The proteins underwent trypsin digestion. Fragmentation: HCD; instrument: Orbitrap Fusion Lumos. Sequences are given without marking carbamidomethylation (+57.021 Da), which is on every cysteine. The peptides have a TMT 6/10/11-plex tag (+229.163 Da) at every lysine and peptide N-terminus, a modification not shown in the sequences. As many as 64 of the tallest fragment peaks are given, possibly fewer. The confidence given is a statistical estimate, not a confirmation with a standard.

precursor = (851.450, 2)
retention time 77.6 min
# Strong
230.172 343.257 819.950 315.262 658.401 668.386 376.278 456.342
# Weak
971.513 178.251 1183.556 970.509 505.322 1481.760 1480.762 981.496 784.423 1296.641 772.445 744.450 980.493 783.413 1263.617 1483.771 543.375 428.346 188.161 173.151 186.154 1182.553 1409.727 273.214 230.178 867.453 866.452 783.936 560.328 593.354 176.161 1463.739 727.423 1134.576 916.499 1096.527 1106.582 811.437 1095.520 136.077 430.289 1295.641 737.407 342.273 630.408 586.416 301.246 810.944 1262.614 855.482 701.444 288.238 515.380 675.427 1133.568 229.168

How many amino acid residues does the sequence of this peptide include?
10 residues in total.

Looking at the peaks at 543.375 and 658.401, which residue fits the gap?
A residue mass of 115.027, that of aspartate (D), matches the observed gap of 115.026.

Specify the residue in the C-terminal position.
K (lysine).

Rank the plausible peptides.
{"LISDNM(ox)DYEK": "99%"}

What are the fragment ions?
136.077: immonium Y, 230.172: tag ion, 315.262: a1, 343.257: b1, 376.278: y1, 428.346: a2, 456.342: b2, 505.322: y2, 515.380: a3, 543.375: b3, 630.408: a4, 658.401: b4, 668.386: y3, 744.450: a5, 772.445: b5, 783.413: y4, 855.482: b6-CH4SO, 866.452: y5-CH4SO, 867.453: y5-CH4SO iso1, 970.509: b7-CH4SO, 971.513: b7-CH4SO iso1, 980.493: y6-CH4SO, 1095.520: y7-CH4SO, 1096.527: y7-CH4SO iso1, 1133.568: b8-CH4SO, 1182.553: y8-CH4SO, 1262.614: b9-CH4SO, 1295.641: y9-CH4SO

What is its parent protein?
ATP synthase subunit a (atpB, B8FZ40), residues 62 to 71.

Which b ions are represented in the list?
b1, b2, b3, b4 and b5.